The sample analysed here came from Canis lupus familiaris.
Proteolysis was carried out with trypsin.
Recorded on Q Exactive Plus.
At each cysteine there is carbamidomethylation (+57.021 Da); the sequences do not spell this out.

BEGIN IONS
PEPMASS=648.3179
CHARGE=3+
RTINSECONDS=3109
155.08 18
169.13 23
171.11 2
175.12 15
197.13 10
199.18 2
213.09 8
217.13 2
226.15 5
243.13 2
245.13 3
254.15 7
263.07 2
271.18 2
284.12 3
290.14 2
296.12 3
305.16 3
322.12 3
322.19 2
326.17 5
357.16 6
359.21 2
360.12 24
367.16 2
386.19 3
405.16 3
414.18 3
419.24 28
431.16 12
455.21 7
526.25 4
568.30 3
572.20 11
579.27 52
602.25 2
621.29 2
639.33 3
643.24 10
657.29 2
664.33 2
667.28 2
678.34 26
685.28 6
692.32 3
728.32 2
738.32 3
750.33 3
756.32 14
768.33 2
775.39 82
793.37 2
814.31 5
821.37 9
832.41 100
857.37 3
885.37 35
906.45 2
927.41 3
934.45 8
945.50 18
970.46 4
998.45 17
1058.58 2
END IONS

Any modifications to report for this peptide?
Yes - oxidation on M4.

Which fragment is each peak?
155.08 -> GP internal, 169.13 -> PV-CO internal, 171.11 -> LG internal, 175.12 -> y1+, 197.13 -> PV internal, 213.09 -> PD internal, 217.13 -> PF-CO internal, 243.13 -> LE internal, 245.13 -> PF internal, 254.15 -> GPV internal, 263.07 -> DM[Oxidation] internal, 284.12 -> b3+, 290.14 -> y4++, 305.16 -> y2-NH3+, 322.19 -> y2+, 326.17 -> PDL internal, 357.16 -> PVC internal, 360.12 -> PDM[Oxidation] internal, 367.16 -> b4-CH4SO+, 405.16 -> CPF internal, 414.18 -> GPVC internal, 419.24 -> y3+, 431.16 -> b4+, 455.21 -> PDLE internal, 568.30 -> PDLEL internal, 572.20 -> PDM[Oxidation]PD internal, 579.27 -> y4+, 643.24 -> b6+, 678.34 -> y5+, 685.28 -> PDM[Oxidation]PDL internal, 692.32 -> b7-CH4SO+, 728.32 -> a7+, 738.32 -> b7-H2O+, 756.32 -> b7+, 775.39 -> y6+, 821.37 -> b8-CH4SO+, 832.41 -> y7+, 857.37 -> a8+, 885.37 -> b8+, 934.45 -> b9-CH4SO+, 945.50 -> y8+, 998.45 -> b9+, 1058.58 -> y9+

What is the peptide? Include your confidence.
1. APDM[Oxidation]PDLELLGPVCPFR 0.99

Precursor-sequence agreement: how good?
The theoretical value, m/z 648.3182, yields a relative error of -0.5 ppm.